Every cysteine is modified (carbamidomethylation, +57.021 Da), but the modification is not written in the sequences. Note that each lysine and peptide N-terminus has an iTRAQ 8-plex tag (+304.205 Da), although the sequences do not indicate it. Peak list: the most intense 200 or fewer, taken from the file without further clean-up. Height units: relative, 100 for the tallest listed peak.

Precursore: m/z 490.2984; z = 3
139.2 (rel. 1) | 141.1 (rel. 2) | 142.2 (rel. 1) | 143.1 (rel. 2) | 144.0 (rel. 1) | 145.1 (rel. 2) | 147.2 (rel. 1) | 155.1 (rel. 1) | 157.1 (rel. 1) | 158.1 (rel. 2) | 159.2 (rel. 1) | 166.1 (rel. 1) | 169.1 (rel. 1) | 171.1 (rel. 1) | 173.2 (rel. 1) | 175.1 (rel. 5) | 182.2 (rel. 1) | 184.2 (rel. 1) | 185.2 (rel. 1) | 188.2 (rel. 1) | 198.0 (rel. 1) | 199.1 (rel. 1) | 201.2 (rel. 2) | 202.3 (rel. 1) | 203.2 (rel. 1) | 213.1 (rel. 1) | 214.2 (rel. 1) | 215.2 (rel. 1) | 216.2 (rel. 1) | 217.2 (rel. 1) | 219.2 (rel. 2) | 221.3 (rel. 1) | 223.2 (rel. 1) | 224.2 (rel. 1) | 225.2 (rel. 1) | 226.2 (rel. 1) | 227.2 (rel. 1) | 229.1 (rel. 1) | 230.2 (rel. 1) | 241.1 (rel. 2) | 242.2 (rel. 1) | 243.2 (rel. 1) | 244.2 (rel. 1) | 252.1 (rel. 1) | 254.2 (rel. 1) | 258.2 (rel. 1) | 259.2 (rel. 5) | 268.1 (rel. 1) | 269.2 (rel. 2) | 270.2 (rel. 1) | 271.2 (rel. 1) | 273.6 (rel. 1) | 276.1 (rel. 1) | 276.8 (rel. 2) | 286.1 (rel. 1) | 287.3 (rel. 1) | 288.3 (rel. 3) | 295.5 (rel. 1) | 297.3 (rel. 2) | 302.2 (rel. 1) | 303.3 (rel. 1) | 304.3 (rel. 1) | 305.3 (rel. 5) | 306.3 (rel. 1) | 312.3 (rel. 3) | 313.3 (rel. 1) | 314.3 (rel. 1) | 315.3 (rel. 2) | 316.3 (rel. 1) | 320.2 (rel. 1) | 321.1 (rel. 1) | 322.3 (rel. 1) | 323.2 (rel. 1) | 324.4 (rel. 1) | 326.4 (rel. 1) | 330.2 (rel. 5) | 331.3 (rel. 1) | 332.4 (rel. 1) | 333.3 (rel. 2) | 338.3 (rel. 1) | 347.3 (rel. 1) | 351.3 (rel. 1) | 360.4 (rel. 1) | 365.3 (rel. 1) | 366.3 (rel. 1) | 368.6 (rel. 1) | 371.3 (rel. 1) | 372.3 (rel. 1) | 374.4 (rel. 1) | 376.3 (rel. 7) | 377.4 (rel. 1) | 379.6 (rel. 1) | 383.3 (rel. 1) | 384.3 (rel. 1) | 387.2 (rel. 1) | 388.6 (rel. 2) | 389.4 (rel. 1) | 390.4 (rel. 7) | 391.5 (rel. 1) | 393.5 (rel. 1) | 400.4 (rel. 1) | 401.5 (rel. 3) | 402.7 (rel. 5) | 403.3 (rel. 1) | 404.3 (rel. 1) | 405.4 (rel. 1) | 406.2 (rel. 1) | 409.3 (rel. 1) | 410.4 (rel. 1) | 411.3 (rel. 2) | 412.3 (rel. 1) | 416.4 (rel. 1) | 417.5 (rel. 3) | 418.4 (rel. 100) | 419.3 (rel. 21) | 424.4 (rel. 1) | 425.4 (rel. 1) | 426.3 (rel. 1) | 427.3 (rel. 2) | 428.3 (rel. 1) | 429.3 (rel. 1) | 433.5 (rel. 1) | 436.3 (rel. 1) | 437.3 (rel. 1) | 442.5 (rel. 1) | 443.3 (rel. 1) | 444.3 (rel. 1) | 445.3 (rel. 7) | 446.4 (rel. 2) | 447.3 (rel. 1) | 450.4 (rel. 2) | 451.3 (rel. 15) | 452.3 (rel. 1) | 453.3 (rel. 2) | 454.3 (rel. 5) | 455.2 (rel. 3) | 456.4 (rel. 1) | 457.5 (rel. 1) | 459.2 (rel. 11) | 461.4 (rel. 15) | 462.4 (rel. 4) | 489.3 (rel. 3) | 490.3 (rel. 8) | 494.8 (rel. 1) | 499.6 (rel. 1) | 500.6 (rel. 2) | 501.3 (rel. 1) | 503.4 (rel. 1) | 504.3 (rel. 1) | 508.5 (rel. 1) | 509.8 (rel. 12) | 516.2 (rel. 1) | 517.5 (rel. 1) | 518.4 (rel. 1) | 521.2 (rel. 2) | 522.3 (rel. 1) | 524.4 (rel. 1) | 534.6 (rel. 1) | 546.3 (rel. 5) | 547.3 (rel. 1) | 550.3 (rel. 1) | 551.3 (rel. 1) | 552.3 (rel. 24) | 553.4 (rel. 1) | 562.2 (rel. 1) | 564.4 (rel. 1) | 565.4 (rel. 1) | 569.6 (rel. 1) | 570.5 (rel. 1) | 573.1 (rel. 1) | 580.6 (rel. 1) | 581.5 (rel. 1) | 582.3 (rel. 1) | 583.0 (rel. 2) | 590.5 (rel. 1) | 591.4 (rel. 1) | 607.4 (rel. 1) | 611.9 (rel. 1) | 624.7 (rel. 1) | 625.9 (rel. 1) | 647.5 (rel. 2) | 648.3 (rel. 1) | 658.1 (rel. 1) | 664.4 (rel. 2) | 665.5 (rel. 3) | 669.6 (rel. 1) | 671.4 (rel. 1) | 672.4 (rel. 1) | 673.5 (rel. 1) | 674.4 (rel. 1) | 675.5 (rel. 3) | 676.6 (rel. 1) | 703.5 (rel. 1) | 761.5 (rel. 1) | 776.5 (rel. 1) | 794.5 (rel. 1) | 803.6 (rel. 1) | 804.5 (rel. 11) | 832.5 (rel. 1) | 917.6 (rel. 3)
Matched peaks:
- 276.8: y2++
- 390.4: a1+
- 402.7: b4++
- 418.4: b1+
- 419.3: b1+ M+1
- 451.3: y1+
- 452.3: y1+ M+1
- 453.3: y5-H2O++
- 459.2: b5++
- 509.8: b6++
- 546.3: b2+
- 547.3: b2+ M+1
- 552.3: y2+
- 553.4: y2+ M+1
- 665.5: y3+
- 675.5: b3+
- 676.6: b3+ M+1
- 804.5: b4+
- 917.6: b5+
Suggested sequence: LQEEITK, likely, 75%; else LQEELTK, long shot, 20%
Mass alone cannot separate the I and L versions.
Observed mass: 1467.873 Da

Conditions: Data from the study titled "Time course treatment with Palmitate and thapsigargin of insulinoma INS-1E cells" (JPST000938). Biological source: Rattus rattus. Conditions of this sample: material: INS-1E insulinoma cells; strain: INS-1E. The proteins had been digested by trypsin. Peptides were fragmented with CID and the spectra were recorded on LTQ Orbitrap Velos. The fragment scans are low resolution (about ±0.5 m/z).